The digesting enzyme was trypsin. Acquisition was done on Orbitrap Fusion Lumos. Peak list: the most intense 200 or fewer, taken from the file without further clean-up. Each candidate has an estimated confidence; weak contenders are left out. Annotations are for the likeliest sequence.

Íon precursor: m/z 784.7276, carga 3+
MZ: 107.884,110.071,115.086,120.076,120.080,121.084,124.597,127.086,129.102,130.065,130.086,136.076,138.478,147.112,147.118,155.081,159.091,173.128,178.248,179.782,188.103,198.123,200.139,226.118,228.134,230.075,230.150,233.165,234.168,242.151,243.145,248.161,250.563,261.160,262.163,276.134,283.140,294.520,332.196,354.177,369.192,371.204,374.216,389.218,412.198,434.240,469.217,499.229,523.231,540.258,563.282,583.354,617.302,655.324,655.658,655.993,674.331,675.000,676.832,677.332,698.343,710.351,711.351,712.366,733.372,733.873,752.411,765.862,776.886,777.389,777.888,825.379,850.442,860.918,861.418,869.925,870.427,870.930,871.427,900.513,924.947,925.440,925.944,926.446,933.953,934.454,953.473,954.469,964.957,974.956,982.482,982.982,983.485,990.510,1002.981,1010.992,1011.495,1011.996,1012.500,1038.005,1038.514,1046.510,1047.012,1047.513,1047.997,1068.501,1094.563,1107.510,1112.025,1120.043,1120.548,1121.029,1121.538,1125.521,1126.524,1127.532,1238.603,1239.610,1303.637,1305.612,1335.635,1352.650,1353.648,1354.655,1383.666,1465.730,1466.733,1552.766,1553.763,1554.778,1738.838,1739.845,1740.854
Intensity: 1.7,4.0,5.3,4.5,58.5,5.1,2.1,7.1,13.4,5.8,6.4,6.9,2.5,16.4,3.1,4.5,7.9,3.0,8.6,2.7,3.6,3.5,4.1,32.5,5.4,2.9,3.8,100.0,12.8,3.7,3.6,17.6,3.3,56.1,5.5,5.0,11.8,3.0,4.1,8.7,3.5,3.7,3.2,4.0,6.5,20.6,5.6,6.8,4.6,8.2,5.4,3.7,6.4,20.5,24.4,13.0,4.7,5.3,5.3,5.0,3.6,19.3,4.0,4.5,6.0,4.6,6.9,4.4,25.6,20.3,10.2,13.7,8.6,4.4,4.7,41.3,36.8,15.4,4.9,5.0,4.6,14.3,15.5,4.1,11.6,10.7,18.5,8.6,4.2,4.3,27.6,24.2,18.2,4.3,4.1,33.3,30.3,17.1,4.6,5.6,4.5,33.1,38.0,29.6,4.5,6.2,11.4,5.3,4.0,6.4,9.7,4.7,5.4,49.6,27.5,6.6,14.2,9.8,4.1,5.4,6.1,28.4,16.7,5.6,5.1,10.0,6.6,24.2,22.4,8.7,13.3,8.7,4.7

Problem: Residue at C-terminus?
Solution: K, that is, lysine.

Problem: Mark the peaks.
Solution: 120.080 imm(F), 121.084 imm(F) 13C, 127.086 GP-CO internal, 129.102 y1-H2O, 130.086 y1-NH3, 147.112 y1, 155.081 GP internal, 159.091 imm(W), 198.123 PQ-CO internal, 200.139 IN-CO internal, 226.118 PQ internal, 228.134 IN internal, 230.150 y2-H2O, 233.165 a2, 234.168 a2 13C, 248.161 y2, 261.160 b2, 262.163 b2 13C, 276.134 FAG internal, 283.140 GPQ internal, 332.196 b3, 354.177 AGPQ internal, 371.204 b4-H2O, 389.218 b4, 412.198 PQW internal, 434.240 y3, 469.217 GPQW internal, 499.229 PQWS internal, 563.282 y4, 674.331 y17+++, 676.832 y11++, 677.332 y11++ 13C, 710.351 y5, 711.351 y5 13C, 733.372 y12++, 733.873 y12++ 13C, 776.886 y13++, 777.389 y13++ 13C, 777.888 y13++ 13C2, 825.379 y6, 860.918 y14-H2O++, 861.418 y14-H2O++ 13C, 869.925 y14++, 870.427 y14++ 13C, 870.930 y14++ 13C2, 871.427 y14++ 13C3, 924.947 y15-H2O++, 925.440 y15-NH3++, 925.944 y15-NH3++ 13C, 926.446 y15-NH3++ 13C2, 933.953 y15++, 934.454 y15++ 13C, 953.473 y7, 954.469 y7 13C, 982.482 y16++, 982.982 y16++ 13C, 983.485 y16++ 13C2, 1010.992 y17++, 1011.495 y17++ 13C, 1011.996 y17++ 13C2, 1012.500 y17++ 13C3, 1038.005 y18-NH3++, 1038.514 y18-NH3++ 13C, 1046.510 y18++, 1047.012 y18++ 13C, 1047.513 y18++ 13C2, 1068.501 y8, 1107.510 y9-H2O, 1120.043 y19++, 1120.548 y19++ 13C, 1125.521 y9, 1126.524 y9 13C, 1127.532 y9 13C2, 1238.603 y10, 1239.610 y10 13C, 1352.650 y11, 1353.648 y11 13C, 1354.655 y11 13C2, 1465.730 y12, 1466.733 y12 13C, 1552.766 y13, 1553.763 y13 13C, 1554.778 y13 13C2, 1738.838 y14, 1739.845 y14 13C, 1740.854 y14 13C2

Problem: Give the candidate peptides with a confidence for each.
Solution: LFAGPQWSINIGDKDFEWTK
Probability: 99%
Alternatives: none